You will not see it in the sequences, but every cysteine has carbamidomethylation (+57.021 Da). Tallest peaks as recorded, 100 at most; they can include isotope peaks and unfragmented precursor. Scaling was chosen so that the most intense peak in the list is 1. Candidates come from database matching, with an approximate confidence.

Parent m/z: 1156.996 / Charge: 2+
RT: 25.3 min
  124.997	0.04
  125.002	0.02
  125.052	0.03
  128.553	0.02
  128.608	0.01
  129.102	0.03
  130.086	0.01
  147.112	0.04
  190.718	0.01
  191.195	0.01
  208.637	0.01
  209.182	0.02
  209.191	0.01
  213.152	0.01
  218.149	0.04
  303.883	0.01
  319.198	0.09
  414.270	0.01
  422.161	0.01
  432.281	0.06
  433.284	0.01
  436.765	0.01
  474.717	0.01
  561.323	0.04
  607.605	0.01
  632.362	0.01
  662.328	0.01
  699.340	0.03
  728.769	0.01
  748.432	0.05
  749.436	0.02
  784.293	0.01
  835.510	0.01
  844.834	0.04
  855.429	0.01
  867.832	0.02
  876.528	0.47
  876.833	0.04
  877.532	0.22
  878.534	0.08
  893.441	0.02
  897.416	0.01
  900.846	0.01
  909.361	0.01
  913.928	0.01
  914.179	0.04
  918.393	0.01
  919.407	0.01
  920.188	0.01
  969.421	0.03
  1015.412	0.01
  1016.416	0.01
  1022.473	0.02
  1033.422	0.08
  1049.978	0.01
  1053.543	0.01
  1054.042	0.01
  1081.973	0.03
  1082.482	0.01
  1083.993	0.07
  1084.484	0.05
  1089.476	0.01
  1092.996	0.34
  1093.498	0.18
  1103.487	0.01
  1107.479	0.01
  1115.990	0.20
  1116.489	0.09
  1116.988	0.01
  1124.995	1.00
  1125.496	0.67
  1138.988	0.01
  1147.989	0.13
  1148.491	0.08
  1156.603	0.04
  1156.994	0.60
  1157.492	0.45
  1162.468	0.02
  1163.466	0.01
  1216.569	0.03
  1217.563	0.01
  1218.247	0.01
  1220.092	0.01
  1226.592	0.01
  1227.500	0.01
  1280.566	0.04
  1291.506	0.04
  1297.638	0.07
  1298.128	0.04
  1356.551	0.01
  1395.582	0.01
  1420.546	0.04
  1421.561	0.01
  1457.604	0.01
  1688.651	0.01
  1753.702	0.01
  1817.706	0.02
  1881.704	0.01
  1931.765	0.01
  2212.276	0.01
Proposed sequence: EM(+15.99)NERLEDEEEM(+15.99)NAELTAK - 99%
Intensity explained: 60%
Bonds covered: 13 of 18
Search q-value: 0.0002
Neutral mass: 2311.977 Da
Matched peaks:
y1	147.112
y2	218.149
y3	319.198
y4	432.281
y5	561.323
y6	632.362
y8	893.441
y9	1022.473
y11	1280.566
y12	1395.582
y15(2+)	897.416
b7	918.393
b8	1033.422
b9	1162.468
b10	1291.506
b11	1420.546
b12(2+)	784.293
b14(2+)	876.833
b15	1881.704
y1-H2O	129.102
y1-NH3	130.086
y4-H2O	414.270
y11-CH4SO	1216.569
b8-CH4SO	969.421
b8-H2O	1015.412
b10-CH4SO	1227.500
b11-CH4SO	1356.551
b14-H2O(2+)	867.832
b15-CH4SO	1817.706
precursor-CH4SO(2+)	1124.995
precursor-H2O(2+)	1147.989
precursor(2+)	1156.994
y4 isotope	433.284
b8-H2O isotope	1016.416
precursor-CH4SO(2+) isotope	1125.496
precursor-H2O(2+) isotope	1148.491
precursor(2+) isotope	1157.492
b9 isotope	1163.466
y11-CH4SO isotope	1217.563
b11 isotope	1421.561

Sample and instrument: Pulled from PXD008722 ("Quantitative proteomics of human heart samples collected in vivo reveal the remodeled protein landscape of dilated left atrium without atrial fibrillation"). Organism of origin: Homo sapiens. Experimental condition: material: right atrium biopsy; clinical group: mitral valve regurgitation; fraction: 5. The proteins were cleaved with trypsin. These are HCD spectra acquired on Q Exactive.